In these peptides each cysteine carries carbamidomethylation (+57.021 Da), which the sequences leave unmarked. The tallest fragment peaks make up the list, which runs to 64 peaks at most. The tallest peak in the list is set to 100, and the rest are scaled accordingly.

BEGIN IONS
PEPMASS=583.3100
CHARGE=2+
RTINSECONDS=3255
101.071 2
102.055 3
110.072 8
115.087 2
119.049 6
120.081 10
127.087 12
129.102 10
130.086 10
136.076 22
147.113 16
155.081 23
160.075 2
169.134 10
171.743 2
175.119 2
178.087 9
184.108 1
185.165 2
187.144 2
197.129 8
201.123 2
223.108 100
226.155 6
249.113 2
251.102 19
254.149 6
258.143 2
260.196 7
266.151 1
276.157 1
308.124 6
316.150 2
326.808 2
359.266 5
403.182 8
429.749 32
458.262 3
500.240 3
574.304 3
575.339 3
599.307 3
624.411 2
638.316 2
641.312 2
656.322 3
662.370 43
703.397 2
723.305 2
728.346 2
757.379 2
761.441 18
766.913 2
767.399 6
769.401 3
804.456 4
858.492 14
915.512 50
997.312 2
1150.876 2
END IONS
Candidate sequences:
- SYGPVSSEVIK | 99%
Formula: C52H84N12O18 | Share of listed intensity explained: 81% | Cleavages seen: 8 of 10 | Protein: Ectonucleotide pyrophosphatase/phosphodiesterase family member 1 (ENPP1, P22413) | Protein's organism: Homo sapiens | Measured neutral mass: 1164.605 Da | Order not shown by the fragments: S1-Y2, S7-E8
Labelled peaks: 147.11 y1+ | 260.20 y2+ | 359.27 y3+ | 575.34 y5+ | 662.37 y6+ | 761.44 y7+ | 858.49 y8+ | 429.75 y8++ | 915.51 y9+ | 458.26 y9++ | 251.10 b2+ | 308.12 b3+ | 129.10 y1-H2O+ | 130.09 y1-NH3+ | 223.11 a2+ | 574.30 precursor-H2O++ | 127.09 int GP-CO | 155.08 int GP | 169.13 int PV-CO | 197.13 int PV | 254.15 int GPV | 316.15 int SEV | 403.18 int VSSE | 599.31 int PVSSEV | 102.06 imm E | 136.08 imm Y

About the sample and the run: Sampled organism(s): Homo sapiens. Fragmented by HCD.